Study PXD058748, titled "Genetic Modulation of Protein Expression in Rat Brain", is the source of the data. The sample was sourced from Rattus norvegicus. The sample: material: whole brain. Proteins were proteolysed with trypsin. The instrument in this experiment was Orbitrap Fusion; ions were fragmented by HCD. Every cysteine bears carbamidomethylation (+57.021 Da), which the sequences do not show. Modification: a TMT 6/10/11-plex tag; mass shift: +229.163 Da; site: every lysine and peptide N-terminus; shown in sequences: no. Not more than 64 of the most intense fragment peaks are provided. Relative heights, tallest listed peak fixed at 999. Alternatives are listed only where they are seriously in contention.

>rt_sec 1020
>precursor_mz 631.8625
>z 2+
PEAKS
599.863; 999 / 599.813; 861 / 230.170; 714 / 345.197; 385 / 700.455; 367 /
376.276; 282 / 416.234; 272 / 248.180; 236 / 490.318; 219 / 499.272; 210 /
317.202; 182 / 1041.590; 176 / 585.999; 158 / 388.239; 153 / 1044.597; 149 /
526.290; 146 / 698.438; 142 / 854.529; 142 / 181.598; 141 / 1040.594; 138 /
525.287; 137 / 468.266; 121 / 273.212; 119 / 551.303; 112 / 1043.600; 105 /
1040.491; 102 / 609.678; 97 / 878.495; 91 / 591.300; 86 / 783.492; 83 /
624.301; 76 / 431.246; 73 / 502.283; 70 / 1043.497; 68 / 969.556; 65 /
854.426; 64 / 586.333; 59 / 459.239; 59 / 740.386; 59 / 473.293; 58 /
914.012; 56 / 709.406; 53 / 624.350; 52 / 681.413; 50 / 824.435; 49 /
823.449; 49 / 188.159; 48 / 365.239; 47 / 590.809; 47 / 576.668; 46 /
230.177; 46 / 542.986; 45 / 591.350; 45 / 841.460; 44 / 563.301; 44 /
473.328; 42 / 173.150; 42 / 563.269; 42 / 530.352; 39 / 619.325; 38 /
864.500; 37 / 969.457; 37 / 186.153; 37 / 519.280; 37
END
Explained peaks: parent-CH4SO++ (599.863), cleaved tag (230.170), b1 (345.197), y4 (700.455), y1 (376.276), b2 (416.234), y2 (490.318), b3-CH4SO (499.272), a1 (317.202), a2 (388.239), y6-CH4SO (854.529), y5-CH4SO (783.492), y2-NH3 (473.293), b5-CH4SO (709.406), b6-CH4SO (823.449), b3 (563.269)
Proposed sequence: DAM[Oxidation]PINK, probability 0.95
Modified residues: oxidation on M3
Chemical formula: C49[13C]8H97N11[15N]2O16S
Monoisotopic mass: 1261.7106 Da
Error: -0.1 ppm
Explained intensity: 48%
Bond coverage: 5 of 6
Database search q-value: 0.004
Protein's organism: Rattus norvegicus